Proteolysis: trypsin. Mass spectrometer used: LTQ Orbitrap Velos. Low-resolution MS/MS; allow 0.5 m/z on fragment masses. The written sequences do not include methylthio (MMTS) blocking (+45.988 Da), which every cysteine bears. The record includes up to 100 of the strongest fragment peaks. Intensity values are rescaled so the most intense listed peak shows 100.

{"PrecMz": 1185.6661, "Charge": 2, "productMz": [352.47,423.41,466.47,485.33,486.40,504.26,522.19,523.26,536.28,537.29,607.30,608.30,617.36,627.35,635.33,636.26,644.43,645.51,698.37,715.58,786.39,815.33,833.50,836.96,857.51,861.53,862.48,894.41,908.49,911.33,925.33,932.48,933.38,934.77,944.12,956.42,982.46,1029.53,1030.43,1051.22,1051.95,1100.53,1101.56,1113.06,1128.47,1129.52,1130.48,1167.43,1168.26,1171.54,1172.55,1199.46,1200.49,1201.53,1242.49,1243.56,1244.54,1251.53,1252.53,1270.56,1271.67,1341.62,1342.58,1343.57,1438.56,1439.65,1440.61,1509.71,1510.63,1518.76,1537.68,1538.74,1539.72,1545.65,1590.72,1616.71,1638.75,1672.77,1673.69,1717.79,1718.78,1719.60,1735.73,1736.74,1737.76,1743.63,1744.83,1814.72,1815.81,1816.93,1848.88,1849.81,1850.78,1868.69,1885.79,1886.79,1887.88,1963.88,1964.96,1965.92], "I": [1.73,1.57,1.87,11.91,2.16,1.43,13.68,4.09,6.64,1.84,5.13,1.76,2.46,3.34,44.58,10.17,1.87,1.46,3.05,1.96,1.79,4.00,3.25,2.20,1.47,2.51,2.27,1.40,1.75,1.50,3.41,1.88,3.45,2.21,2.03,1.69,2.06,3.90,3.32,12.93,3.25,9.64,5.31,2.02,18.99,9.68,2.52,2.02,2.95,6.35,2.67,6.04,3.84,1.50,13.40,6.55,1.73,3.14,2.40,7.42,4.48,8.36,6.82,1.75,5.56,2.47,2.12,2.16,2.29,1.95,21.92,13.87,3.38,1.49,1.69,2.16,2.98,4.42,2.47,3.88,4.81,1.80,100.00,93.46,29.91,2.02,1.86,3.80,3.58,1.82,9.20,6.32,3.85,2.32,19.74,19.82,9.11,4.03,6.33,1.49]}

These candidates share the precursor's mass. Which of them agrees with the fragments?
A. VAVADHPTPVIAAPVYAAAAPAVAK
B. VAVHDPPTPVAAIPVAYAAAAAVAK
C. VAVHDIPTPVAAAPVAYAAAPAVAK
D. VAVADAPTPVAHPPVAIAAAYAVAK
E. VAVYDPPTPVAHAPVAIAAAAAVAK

C fits best. Looking at matched b and y ions, we get 19 for A, 11 for B, 33 for C, 4 for D and 7 for E.

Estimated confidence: secure
Identified fragments:
- y5, 485.33
- y7, 627.35
- y8, 698.37
- y12, 1128.47
- y13, 1199.46
- y14, 1270.56
- y15, 1341.62
- y17, 1537.68
- y18, 1638.75
- y19, 1735.73
- y20, 1848.88
- y21, 1963.88
- y21 2+, 982.46
- y22 2+, 1051.22
- b5, 522.19
- b6, 635.33
- b10, 1029.53
- b11, 1100.53
- b12, 1171.54
- b13, 1242.49
- b15, 1438.56
- b16, 1509.71
- b17, 1672.77
- b19, 1814.72
- b20, 1885.79
- y19-H2O, 1717.79
- y19-NH3, 1718.78
- b8-H2O, 815.33
- b21-H2O, 1964.96
- a6, 607.30
- y5 iso1, 486.40
- b5 iso1, 523.26
- b6 iso1, 636.26
- b11 iso1, 1101.56
- y12 iso1, 1129.52
- b12 iso1, 1172.55
- y13 iso1, 1200.49
- b13 iso1, 1243.56
- y14 iso1, 1271.67
- y15 iso1, 1342.58
- b15 iso1, 1439.65
- b16 iso1, 1510.63
- y17 iso1, 1538.74
- b17 iso1, 1673.69
- y19-NH3 iso1, 1719.60
- y19 iso1, 1736.74
- b19 iso1, 1815.81
- y20 iso1, 1849.81
- b20 iso1, 1886.79